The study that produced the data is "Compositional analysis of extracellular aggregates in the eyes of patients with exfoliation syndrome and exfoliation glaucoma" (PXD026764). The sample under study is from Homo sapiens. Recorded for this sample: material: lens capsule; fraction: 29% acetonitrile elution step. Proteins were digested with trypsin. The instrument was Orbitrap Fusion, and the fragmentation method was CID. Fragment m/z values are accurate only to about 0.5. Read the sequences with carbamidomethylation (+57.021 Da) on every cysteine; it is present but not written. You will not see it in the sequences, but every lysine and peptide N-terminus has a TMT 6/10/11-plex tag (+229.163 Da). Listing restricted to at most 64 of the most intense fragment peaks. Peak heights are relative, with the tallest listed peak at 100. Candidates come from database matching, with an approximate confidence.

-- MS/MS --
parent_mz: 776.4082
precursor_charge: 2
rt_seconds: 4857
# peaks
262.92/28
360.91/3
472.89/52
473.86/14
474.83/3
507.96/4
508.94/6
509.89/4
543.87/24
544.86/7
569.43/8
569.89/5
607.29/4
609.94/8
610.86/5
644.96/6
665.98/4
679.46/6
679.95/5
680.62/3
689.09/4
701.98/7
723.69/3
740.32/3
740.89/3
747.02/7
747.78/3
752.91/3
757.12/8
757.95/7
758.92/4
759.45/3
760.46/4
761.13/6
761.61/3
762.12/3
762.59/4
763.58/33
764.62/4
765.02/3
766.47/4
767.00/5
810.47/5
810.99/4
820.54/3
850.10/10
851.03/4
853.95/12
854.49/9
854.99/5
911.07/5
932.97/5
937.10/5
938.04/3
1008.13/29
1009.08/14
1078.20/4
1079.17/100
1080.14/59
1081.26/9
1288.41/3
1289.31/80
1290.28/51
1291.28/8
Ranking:
  SYWLASAAPLP(+15.99)M (55%)
  SYWLASAAPLPM(+15.99) (30%)
Positional isomers that this scan does not fully resolve.
Protein: Collagen alpha-4(IV) chain (COL4A4, P53420); Organism: Homo sapiens
Ions assigned, taking the likeliest candidate: 262.92 y2; 472.89 y4; 543.87 y5; 701.98 y7; 665.98 b3; 850.10 b5; 937.10 b6; 1008.13 b7; 1079.17 b8; 1289.31 b10; 761.13 b4-18; 473.86 y4 iso1; 544.86 y5 iso1; 851.03 b5 iso1; 938.04 b6 iso1; 1009.08 b7 iso1; 1080.14 b8 iso1; 1290.28 b10 iso1